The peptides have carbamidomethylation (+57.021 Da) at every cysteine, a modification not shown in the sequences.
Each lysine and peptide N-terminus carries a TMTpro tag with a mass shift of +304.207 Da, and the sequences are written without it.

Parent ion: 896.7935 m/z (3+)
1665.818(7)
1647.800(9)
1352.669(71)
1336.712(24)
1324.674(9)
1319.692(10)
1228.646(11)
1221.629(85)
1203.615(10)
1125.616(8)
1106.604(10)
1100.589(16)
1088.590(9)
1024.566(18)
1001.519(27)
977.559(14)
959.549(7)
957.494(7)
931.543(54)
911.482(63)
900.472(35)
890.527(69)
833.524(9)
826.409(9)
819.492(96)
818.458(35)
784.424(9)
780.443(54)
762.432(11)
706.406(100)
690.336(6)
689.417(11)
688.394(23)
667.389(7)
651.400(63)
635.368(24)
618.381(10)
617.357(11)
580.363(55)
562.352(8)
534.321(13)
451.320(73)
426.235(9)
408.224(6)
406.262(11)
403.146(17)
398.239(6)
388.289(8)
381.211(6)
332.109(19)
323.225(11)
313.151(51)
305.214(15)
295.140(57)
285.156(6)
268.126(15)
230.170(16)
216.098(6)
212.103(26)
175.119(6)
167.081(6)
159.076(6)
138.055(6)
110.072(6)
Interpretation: TQTAIASEDMPNTLMEAEK
Est. probability: 99%
Other contenders: none in contention
Modified residues: only the fixed ones; Molecular formula: C101[13C]14H192N24[15N]4O40S2; Matched intensity: 77%; Bonds covered: 17 of 18; Protein's organism: Python bivittatus; Neutral mass: 2687.359 Da
Ions assigned:
159.08,int AS
212.10,int PN
216.10,int NT
295.14,int PNT-H2O
305.21,intact tag
313.15,int PNT
332.11,int SED
403.15,int ASED
406.26,b1+
426.24,int PNTL
451.32,y1+
534.32,b2+
562.35,y2-H2O+
580.36,y2+
617.36,b3-H2O+
635.37,b3+
651.40,y3+
688.39,b4-H2O+
706.41,b4+
762.43,y4-H2O+
780.44,y4+
819.49,b5+
890.53,b6+
911.48,y5+
959.55,b7-H2O+
977.56,b7+
1024.57,y6+
1088.59,b8-H2O+
1106.60,b8+
1125.62,y7+
1203.62,b9-H2O+
1221.63,b9+
1319.69,y9-NH3+
1324.67,a10+
1336.71,y9+
1352.67,b10+
1647.80,b13-NH3+

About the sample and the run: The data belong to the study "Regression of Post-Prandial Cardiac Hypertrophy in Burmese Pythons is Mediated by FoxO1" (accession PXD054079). Organism: Python bivittatus. Recorded for this sample: material: heart ventricle tissue; mixed: pooled feeding timepoints (TMT multiplex). Protease used: trypsin. Instrument = Q Exactive HF-X. Processing: isotope clusters collapsed and converted to charge 1; other peaks left as measured.